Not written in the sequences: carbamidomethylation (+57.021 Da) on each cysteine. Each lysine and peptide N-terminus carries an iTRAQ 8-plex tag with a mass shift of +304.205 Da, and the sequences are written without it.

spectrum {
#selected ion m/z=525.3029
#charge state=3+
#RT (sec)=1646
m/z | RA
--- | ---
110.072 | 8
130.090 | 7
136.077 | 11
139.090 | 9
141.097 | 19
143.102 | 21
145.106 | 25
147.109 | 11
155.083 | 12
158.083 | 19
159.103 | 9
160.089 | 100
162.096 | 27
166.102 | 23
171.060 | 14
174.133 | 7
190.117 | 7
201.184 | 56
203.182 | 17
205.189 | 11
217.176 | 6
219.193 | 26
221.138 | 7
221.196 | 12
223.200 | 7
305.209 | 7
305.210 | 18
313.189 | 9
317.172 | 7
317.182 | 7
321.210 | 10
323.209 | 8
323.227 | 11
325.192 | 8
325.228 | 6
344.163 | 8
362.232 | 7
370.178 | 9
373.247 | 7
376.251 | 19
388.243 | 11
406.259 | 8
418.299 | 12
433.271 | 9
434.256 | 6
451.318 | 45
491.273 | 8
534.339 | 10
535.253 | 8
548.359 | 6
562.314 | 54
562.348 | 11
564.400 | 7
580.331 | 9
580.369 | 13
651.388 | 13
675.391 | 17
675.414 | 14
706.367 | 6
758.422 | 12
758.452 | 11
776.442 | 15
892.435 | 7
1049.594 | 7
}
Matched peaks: 305.21: whole tag | 376.25: b1 | 433.27: b2 | 451.32: y1 | 562.31: b3 | 562.35: y2-18 | 580.37: y2 | 651.39: y3 | 675.39: b4 | 758.42: b5-18 | 776.44: b5
What it could be:
1. AGEITFAEK | 99%
Mods: only the fixed ones | Mass error: -6.6 ppm | Matched intensity: 24% | Bond coverage: 8 of 8 | Source protein: Transferrin receptor protein 1 (Tfrc, Q62351) | Protein positions: 261-269 | Taxon: Mus musculus | Precursor neutral mass: 1572.887 Da

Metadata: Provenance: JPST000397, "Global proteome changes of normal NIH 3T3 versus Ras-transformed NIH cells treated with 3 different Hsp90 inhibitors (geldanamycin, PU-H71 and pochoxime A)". organism=Mus musculus. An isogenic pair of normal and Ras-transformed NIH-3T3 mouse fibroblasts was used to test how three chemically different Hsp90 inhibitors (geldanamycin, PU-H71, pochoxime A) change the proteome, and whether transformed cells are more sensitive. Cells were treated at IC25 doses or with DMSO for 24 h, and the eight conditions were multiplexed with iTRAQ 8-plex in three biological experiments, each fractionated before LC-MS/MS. Conditions of this sample: material: cultured fibroblast cells; time: 24 h treatment; medium: DMEM with 10% fetal bovine serum; mixed in run: normal NIH-3T3 and Ras-transformed NIH-3T3 cells treated with vehicle (DMSO), geldanamycin, PU-H71 or pochoxime A. Protein cleavage by trypsin. MS used: TripleTOF 5600.